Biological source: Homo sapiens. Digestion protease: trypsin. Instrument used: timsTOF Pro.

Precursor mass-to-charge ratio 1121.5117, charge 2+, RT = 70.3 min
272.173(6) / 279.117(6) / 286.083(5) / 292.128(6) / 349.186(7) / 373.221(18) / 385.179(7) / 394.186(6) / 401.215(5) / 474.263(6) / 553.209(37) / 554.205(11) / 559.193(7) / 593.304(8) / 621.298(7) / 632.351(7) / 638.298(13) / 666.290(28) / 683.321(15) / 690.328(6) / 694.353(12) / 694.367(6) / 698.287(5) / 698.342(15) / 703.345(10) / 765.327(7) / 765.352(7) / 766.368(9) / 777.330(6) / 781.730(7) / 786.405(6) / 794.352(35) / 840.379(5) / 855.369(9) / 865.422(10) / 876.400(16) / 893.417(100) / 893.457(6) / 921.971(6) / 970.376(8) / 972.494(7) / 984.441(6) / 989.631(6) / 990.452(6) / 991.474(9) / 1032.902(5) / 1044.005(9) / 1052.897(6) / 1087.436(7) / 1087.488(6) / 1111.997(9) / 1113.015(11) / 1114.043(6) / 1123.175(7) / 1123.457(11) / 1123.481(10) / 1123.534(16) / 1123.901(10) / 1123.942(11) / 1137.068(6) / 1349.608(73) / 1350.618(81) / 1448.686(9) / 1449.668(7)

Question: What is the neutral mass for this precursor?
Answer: M = (m/z − 1.00728) × 2 = 2241.009 Da.

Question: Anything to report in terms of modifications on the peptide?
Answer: Yep: propionamide on C2.

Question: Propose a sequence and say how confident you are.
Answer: SC(+71.04)QYLQVPQDEWTGYTPR 0.99

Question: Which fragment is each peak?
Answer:
272.173,y2
292.128,internal QY
373.221,y3
553.209,b4
593.304,y5
638.298,a5
666.290,b5
694.353,y6
777.330,b6-17
794.352,b6
865.422,a7
876.400,b7-17
893.417,b7
991.474,y8-18
1113.015,p-17(2+)
1349.608,y11
1350.618,y11 isotope
1448.686,y12